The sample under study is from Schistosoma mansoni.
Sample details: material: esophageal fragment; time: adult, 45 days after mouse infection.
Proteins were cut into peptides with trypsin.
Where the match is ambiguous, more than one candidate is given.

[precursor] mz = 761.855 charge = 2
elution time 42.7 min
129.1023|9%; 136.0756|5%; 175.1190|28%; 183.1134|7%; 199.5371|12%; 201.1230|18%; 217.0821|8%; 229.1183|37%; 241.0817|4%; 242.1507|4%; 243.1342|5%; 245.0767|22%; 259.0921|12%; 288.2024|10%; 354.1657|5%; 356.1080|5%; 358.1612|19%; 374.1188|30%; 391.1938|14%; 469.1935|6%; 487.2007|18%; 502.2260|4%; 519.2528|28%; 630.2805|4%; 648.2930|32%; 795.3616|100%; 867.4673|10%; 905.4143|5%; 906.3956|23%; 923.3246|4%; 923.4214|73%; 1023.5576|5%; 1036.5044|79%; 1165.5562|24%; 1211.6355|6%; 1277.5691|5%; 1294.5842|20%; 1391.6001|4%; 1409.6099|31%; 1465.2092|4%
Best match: IDEELQFEQSER (confidence 0.99)
Chemical formula: C64H99N17O26
Cleavages seen: 10 of 11
Protein match: Putative mitochondria associated granulocyte macrophage csf signaling molecule (G4VF32)
Residues: 109-120
Species: Schistosoma mansoni
Observed mass: 1521.695 Da
Residues whose order the peaks leave open: S10-E11
Identified fragments:
175.1190 → y1
391.1938 → y3
519.2528 → y4
648.2930 → y5
795.3616 → y6
923.4214 → y7
1036.5044 → y8
1165.5562 → y9
1294.5842 → y10
1409.6099 → y11
229.1183 → b2
358.1612 → b3
487.2007 → b4
502.2260 → y4-NH3
630.2805 → y5-H2O
905.4143 → y7-H2O
906.3956 → y7-NH3
1277.5691 → y10-NH3
1391.6001 → y11-H2O
469.1935 → b4-H2O
201.1230 → a2
217.0821 → internal SE
241.0817 → internal EE-H2O
242.1507 → internal LQ
243.1342 → internal EL
245.0767 → internal DE
259.0921 → internal EE
356.1080 → internal DEE-H2O
374.1188 → internal DEE